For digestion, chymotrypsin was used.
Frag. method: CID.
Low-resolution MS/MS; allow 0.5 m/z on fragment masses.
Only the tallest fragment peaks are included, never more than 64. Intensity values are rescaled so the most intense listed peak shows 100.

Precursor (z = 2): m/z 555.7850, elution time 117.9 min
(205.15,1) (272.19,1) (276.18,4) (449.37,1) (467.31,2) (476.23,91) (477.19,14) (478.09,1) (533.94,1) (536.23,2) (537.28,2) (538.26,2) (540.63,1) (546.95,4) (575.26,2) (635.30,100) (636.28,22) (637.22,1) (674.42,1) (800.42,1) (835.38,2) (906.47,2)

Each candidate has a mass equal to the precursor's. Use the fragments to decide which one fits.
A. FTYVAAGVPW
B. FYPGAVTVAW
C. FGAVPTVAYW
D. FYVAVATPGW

Answer: B (FYPGAVTVAW).

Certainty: 0.99
Fragment annotation:
205.15	y1
276.18	y2
476.23	y4
477.19	y4+i
536.23	b5
546.95	parent-H2O²⁺
575.26	y5
635.30	b6
636.28	b6+i
835.38	b8
906.47	b9